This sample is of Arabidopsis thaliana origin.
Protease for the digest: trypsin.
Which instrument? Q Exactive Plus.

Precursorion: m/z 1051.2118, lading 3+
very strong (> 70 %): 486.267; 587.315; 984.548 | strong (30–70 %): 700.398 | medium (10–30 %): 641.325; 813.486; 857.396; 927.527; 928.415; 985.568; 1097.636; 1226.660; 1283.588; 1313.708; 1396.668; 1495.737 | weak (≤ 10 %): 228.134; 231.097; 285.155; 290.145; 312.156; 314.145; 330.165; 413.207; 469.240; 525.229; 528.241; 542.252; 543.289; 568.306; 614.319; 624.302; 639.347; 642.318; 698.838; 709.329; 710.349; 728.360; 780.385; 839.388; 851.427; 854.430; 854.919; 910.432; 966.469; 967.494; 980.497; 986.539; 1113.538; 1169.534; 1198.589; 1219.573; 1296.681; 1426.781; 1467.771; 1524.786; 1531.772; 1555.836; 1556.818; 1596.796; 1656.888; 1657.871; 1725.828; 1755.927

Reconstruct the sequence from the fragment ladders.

Precursor: m/z 1051.2118; charge: 3+; neutral mass: 3150.614 Da.

Start at 19.018 (water plus a proton) and follow the y series from the C-terminus:
y2 290.145: +271.127 = maybe D + R; order not shown
y4 486.267: +196.122 = maybe P + V; order not shown
y5 587.315: +101.048 = T
y6 700.398: +113.083 = L/I
y7 813.486: +113.088 = L/I
y8 927.527: +114.041 = N
y9 984.548: +57.021 = G
y10 1097.636: +113.088 = L/I
y11 1226.660: +129.024 = E
y12 1313.708: +87.048 = S
y13 1426.781: +113.073 = L/I
y14 1555.836: +129.055 = E
y15 1656.888: +101.052 = T
Last y -> MH+ (whole peptide): 1494.73 = a stretch that the mass alone does not identify

The b series is read from the N-terminus and starts from a proton (1.007):
b2 228.134: +227.127 = maybe A + R, or L/I + N, or Q + V; order not shown
b3 285.155: +57.021 = G
b5 528.241: +243.086 = maybe D + Q, or E + N, or G + W; order not shown
b6 641.325: +113.084 = L/I
b7 728.360: +87.035 = S
b8 857.396: +129.036 = E
b 1169.534: +312.138 = a stretch that the mass alone does not identify
b 1283.588: +114.054 = tentatively N, or G + G
b 1396.668: +113.080 = L/I
b 1495.737: +99.069 = V
b 1596.796: +101.059 = T
b 1725.828: +129.032 = E

These steps get as far as <227.127>G<243.086>LSE<312.138><114.054>LVTELSELGNLLT<196.122><271.127>, leaving the gaps open. Leu and Ile weigh the same, so both are written L.

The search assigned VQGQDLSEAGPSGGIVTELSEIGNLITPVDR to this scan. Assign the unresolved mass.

- VQ: calculated 227.127, observed 227.127
- QD: calculated 243.086, observed 243.086
- AGPS: calculated 312.143, observed 312.138
- GG: calculated 114.043, observed 114.054
- PV: calculated 196.121, observed 196.122
- DR: calculated 271.128, observed 271.127
Total: 3150.604 Da calculated, 3150.614 Da from the precursor.

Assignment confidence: almost certain
Ion assignments: 228.134 -> b2+ | 231.097 -> internal TE | 285.155 -> b3+ | 290.145 -> y2+ | 312.156 -> internal PVD | 314.145 -> internal QGQ | 330.165 -> internal LSE | 469.240 -> y4-NH3+ | 486.267 -> y4+ | 528.241 -> b5+ | 587.315 -> y5+ | 624.302 -> b6-NH3+ | 641.325 -> b6+ | 700.398 -> y6+ | 710.349 -> b7-H2O+ | 728.360 -> b7+ | 813.486 -> y7+ | 839.388 -> b8-H2O+ | 857.396 -> b8+ | 910.432 -> b9-H2O+ | 927.527 -> y8+ | 984.548 -> y9+ | 1097.636 -> y10+ | 1169.534 -> b12+ | 1226.660 -> y11+ | 1283.588 -> b14+ | 1296.681 -> y12-NH3+ | 1313.708 -> y12+ | 1396.668 -> b15+ | 1426.781 -> y13+ | 1495.737 -> b16+ | 1555.836 -> y14+ | 1596.796 -> b17+ | 1656.888 -> y15+ | 1725.828 -> b18+ | 1755.927 -> y16+